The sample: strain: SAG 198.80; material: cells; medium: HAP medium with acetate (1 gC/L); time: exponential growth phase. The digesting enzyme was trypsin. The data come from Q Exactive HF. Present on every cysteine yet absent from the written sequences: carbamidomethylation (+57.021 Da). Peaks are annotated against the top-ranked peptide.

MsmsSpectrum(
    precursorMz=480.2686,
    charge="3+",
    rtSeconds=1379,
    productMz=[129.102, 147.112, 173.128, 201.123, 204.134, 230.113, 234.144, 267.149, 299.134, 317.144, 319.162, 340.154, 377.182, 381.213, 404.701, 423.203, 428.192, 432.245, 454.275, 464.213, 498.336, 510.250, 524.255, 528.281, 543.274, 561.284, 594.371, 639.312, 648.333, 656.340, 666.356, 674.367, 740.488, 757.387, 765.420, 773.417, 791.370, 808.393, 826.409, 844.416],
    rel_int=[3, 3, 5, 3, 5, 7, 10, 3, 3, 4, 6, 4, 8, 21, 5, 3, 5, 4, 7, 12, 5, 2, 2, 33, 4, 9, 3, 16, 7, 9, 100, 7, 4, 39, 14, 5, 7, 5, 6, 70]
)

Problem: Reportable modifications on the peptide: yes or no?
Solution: No, none to report.

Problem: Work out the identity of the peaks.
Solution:
129.102: y1-H2O
147.112: y1
204.134: y2
319.162: y3
432.245: y4
454.275: b4
510.250: int PLSPD
543.274: y5-H2O
561.284: y5
666.356: b6
674.367: y6
765.420: b7

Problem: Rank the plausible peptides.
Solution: {"RPLSPDVIEIDGK": "99%"}

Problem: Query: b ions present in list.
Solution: b4, b6 and b7.

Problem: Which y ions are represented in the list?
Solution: y1, y2, y3, y4, y5 and y6.

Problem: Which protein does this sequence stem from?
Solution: Uncharacterized protein (PPAR00522_LOCUS21716, A0A7S0YT11, Polytomella parva), residues 75 to 87.